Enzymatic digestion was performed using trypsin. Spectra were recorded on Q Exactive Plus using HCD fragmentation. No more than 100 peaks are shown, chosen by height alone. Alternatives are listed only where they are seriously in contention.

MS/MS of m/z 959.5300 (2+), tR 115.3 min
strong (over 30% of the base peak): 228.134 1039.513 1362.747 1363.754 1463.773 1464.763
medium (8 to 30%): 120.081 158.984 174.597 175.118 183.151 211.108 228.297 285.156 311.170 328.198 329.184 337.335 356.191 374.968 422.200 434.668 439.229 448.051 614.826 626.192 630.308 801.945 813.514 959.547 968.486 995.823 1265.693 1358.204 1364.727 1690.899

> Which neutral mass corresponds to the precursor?
Take the m/z, subtract 1.00728, multiply what remains by 2, and you get 1917.045 Da.

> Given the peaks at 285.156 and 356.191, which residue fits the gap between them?
For a gap of 71.035, the match is alanine (A), with residue mass 71.037.

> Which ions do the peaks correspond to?
- immonium F, 120.081
- y1, 175.118
- b2-NH3, 211.108
- b2, 228.134
- b3, 285.156
- a4, 328.198
- GAVT internal, 329.184
- b4, 356.191
- y8, 968.486
- y9, 1039.513
- y11, 1265.693
- y12, 1362.747
- y12 isotope, 1363.754
- y13, 1463.773
- y16, 1690.899

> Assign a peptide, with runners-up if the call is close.
* VQGAVTPLLASMISFIDR (confidence 99%)